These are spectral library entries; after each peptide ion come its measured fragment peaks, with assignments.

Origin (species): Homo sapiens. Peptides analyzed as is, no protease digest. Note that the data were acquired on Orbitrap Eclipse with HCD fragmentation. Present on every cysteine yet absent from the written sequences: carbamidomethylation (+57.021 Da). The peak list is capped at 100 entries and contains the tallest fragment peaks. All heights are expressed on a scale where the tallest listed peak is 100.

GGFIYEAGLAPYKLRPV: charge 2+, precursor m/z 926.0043
872.5315;100 [y7]
1113.6731;90 [y10]
1184.7109;71 [y11]
120.0793;67 [Imm-F]
1313.7446;66 [y12]
1476.8125;61 [y13]
943.5737;61 [y8]
262.1177;58 [b3]
1102.6226;34
1056.6412;26 [y9]
347.2082;21 [a4]
136.0743;20 [Imm-Y]
129.1003;20
181.5462;18
1478.7902;15
389.2158;14 [PYK internal]
795.3862;14
739.4102;13 [y13^2+ isotope]
1186.6901;12
293.1107;11 [YE internal]
917.5026;11 [parent-NH3^2+]
484.3204;11 [y4]
908.4405;11 [b9]
215.1376;10 [y2]
738.9143;10 [y13^2+]
147.1002;10
375.2021;9 [b4]
242.1481;9 [AGL internal]
795.9374;9
1169.5942;9
510.2716;9
777.3809;8
624.2645;8
397.1878;8
667.3018;8 [b6]
504.2398;8
1589.9414;8
979.5092;8
1057.6125;7
729.4362;7
612.4186;7 [y5]
1029.5251;7
233.1682;7
625.2791;7
204.0846;7
210.0244;7
173.1270;7
502.2990;7 [PYKL internal]
876.4294;7
395.1671;7
261.1152;7
511.2677;6
265.1154;6 [YE-CO internal]
178.0533;6
364.1507;6 [YEA internal]
371.2355;6 [y3]
263.1140;6
249.1577;5
212.1009;5
130.0487;5
138.0539;5
196.1504;5
186.0727;5
126.0538;4
How sure: 0.90

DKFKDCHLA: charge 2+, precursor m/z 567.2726
129.1007;100
226.1180;37 [b2-H2O]
688.2935;28
209.0913;27
890.4260;25 [y7]
452.2141;23
508.7577;23
660.2982;22
298.0972;22
801.3772;21
244.1287;20 [b2]
391.1990;20 [b3]
743.3577;19 [y6]
413.1254;19 [DCH internal]
541.2217;16 [KDCH internal]
500.2371;16 [y4]
931.4166;16 [b7]
466.2105;14 [b7^2+]
373.1878;12 [b3-H2O]
522.7555;12 [b8^2+]
654.3091;12
340.1977;11 [y3]
615.2612;11 [y5]
251.1497;11 [b4-H2O^2+]
184.1075;11
203.1379;10 [y2]
120.0795;9 [Imm-F]
773.3827;9
523.2491;9
394.6996;8
513.2265;8
411.1833;7 [CHL internal]
526.2115;7 [DCHL internal]
451.2420;7
276.1702;7
227.1041;6 [b2-NH3]
304.1680;6
616.2966;6
465.2346;6
223.1544;6
281.0706;6
626.3121;6
443.2114;6
374.1823;5
903.4244;5 [a7]
198.1235;5
443.7025;5
514.2385;5 [b8-NH3^2+]
501.2596;5 [y8-NH3^2+]
322.1136;5
231.1494;5
483.2317;5
181.5531;5
500.7489;4 [y8-H2O^2+]
176.1169;4
356.1649;4
363.2006;4 [a3]
304.1021;4
258.1603;4
270.1008;4
457.7072;4 [b7-H2O^2+ isotope]
457.2091;4 [b7-H2O^2+]
558.7698;4 [parent-NH3^2+]
355.1760;4
212.1171;4
519.2928;4 [b4]
486.2432;4
634.3251;3 [b5]
408.6962;3
178.0639;3
442.7264;3
253.0750;3
286.1548;3
816.3818;3
445.7157;3 [y7^2+]
139.0854;3
726.3611;3
597.2709;3
671.2761;3
368.2092;3
221.1393;3
551.2156;3
363.6861;3
276.0654;3
498.2119;3
670.2939;3
336.1686;2
788.3932;2
672.3074;2
569.2263;2
615.0183;2
558.2606;2
499.7505;2
611.3305;2
598.2662;2
294.1794;2
513.7474;2 [b8-H2O^2+]
315.1237;2
430.1486;2
725.3605;2
How sure: 0.99

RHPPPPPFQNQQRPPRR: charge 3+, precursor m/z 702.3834
696.7176;100 [parent-NH3^3+]
175.1182;69 [y1]
650.3557;50 [y16^3+]
682.3801;39 [b6]
294.1677;38 [b2]
157.1073;34
696.3893;34 [parent-H2O^3+]
906.5031;33 [y15^2+]
966.0264;31 [b16^2+]
945.0173;31
249.1461;30
975.5325;27 [y16^2+ isotope]
235.1186;26 [HP internal]
828.4541;23
277.1411;22 [b2-NH3]
897.9874;21 [y15-NH3^2+]
975.0325;19 [y16^2+]
230.6420;17
731.3998;15
779.9251;15
858.4733;14 [y14^2+ isotope]
139.0966;14
688.3849;14
266.1724;13 [a2]
279.1694;13
876.4865;13
314.1625;13
857.9762;12 [y14^2+]
126.0537;12
849.4601;12 [y14-NH3^2+]
244.6413;11 [b4^2+]
809.4478;11 [y13^2+]
691.0460;11
897.4895;11
800.9313;11 [y13-NH3^2+]
293.1670;10 [b5^2+]
791.4250;10 [b13^2+ isotope]
195.1121;9 [PP internal]
525.3290;9 [y4]
644.6883;9
508.3008;8 [y4-NH3]
790.9254;8 [b13^2+]
167.1170;8
722.8904;8
465.2924;8
691.3709;7
722.3874;7
958.0120;7
677.0421;7
1444.7654;7
1595.8435;7
369.2285;7
761.4166;6 [b7-H2O]
1401.7753;6
779.4291;6 [b7]
819.9380;6
391.2193;6 [b3]
827.9532;6
217.1078;6
604.6700;6 [y15^3+]
140.0810;6
936.4841;6
674.3533;6
1347.7316;6
732.4146;6
770.9196;6
954.4944;6
937.5001;6
937.0100;5
1402.7395;5
1443.7814;5
885.4797;5
644.3422;5
690.7209;5
309.1915;5
819.4454;5
752.4132;5 [y12-NH3^2+]
1499.7939;5
760.9217;5 [y12^2+]
810.4265;5
129.1005;5
1305.6853;5
1637.8381;5
1207.6641;5
1498.8027;4
232.1170;4
957.5561;4
1540.8585;4
351.2112;4
207.1235;4 [HP-CO internal]
752.8974;4
181.5414;4
572.3088;4
691.6942;4
1288.6725;4
1541.8132;4
704.3341;4
166.0598;4
651.6846;4
967.9861;4
How sure: 0.99

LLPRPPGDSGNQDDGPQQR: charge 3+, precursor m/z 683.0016
910.9151;100 [y17^2+]
585.3071;76 [y5]
489.2353;67
199.1787;47 [a2]
586.3012;45
678.3477;39
254.1595;35
902.4117;32 [y17-NH3^2+]
700.3299;29 [y6]
695.6925;26
129.1006;25
620.3199;23
178.0512;22
181.5556;22
212.1034;22
762.0718;21
815.3687;21 [y7]
210.0236;20
572.0540;20
794.4274;19
173.1269;19
229.1351;19
230.6410;18
1236.5144;17
572.3032;17
392.1842;16
653.3284;16
528.2864;16 [y4]
120.0794;15
226.1186;15
689.3276;15
136.0738;15
532.2690;14
517.5184;14
488.2485;14
602.2958;14
1153.4487;13
690.0126;13
679.3372;12
652.9965;12
912.3920;12
195.1127;12
678.6395;12
903.3533;12
285.1559;12
175.1181;11 [y1]
664.3402;11
1201.4973;11 [y11]
490.2238;11
999.4674;11
701.3469;11
227.1751;11 [b2]
678.0446;11
827.4456;11
764.3718;11
126.0542;11
391.2107;11
537.2729;10
1219.5172;10
816.3583;10
670.0195;10
431.2386;9 [y3]
321.1188;9
244.1319;9
294.1645;9
709.3500;9
568.2769;9 [y5-NH3]
279.1702;8
603.3069;8
439.7050;8
483.2278;8
517.7449;8
1814.9559;8
245.1246;8
640.3188;8
159.0895;8
179.0471;8
463.2026;8 [y8-H2O^2+]
472.2437;8
570.2766;8
540.3047;8
508.0511;7
227.1045;7
574.2938;7
155.0808;7
358.1789;7
303.1783;7 [y2]
186.0835;6
184.1899;6
347.1039;6
178.0852;6
229.9182;6
133.0605;5
138.0555;5
How sure: 0.99